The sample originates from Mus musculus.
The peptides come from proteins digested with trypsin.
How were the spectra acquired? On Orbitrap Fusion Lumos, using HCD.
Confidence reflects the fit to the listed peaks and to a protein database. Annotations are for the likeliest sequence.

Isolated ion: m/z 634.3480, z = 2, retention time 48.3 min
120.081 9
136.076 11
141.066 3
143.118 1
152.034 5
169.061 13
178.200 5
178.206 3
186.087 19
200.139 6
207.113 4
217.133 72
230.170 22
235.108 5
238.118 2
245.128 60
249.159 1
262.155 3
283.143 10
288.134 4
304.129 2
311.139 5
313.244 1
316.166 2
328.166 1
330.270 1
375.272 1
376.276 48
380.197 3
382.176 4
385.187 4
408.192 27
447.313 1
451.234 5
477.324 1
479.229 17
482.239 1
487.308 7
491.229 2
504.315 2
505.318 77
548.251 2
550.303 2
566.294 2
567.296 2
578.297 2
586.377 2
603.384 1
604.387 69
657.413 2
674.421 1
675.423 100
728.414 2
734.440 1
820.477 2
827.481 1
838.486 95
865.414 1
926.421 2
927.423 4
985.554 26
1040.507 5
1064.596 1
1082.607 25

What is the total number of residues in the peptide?
Residues: 9.

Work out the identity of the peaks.
120.081 [immonium F] | 136.076 [immonium Y] | 169.061 [b2-NH3] | 186.087 [b2] | 207.113 [internal YA-CO] | 217.133 [internal PF-CO] | 230.170 [whole tag] | 235.108 [internal YA] | 245.128 [internal PF] | 283.143 [b3] | 311.139 [internal FY] | 376.276 [y1] | 382.176 [internal FYA] | 408.192 [internal PFY] | 479.229 [internal PFYA] | 487.308 [y2-H2O] | 505.318 [y2] | 578.297 [internal PFYAV] | 586.377 [y3-H2O] | 604.387 [y3] | 657.413 [y4-H2O] | 675.423 [y4] | 820.477 [y5-H2O] | 838.486 [y5] | 985.554 [y6] | 1064.596 [y7-H2O] | 1082.607 [y7]

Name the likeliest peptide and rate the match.
GQPFYAVEK[+229.1629]
Match confidence: firm
Not ruled out: n/a

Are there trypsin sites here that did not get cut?
No, none.